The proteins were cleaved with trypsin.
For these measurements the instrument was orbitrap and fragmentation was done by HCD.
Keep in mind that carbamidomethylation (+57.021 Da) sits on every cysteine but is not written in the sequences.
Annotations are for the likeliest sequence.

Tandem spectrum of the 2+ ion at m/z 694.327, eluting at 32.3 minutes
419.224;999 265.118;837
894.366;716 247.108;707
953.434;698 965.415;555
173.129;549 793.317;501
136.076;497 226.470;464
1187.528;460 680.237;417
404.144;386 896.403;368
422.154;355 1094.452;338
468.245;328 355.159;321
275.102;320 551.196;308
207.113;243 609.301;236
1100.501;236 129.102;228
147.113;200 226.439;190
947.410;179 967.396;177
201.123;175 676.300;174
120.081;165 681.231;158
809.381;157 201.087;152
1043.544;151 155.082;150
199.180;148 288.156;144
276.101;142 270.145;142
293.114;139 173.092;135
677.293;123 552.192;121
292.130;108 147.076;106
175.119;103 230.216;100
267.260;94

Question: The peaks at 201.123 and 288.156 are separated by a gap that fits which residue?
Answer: Gap: 87.033 | Match: serine (S) | Residue mass: 87.032

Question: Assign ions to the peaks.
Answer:
ion	m/z
y1 +R	175.119
y5	609.301
y7 +EA	809.381
y8 +S	896.403
y9 +G	953.434
y10 +F	1100.501
y11 +S	1187.528
b2 +SL	201.123
b3 +S	288.156
b3-18	270.145
a2	173.129
SFG internal	292.130
immonium F	120.081
immonium Y	136.076

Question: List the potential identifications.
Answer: SLSFGSEAAAYER
ID confidence: 0.99
Also possible: none close

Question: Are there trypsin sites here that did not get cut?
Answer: None.

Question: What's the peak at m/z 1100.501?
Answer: Peak m/z 1100.501 -> y10: the last 10 residues (FGSEAAAYER), charge 1+.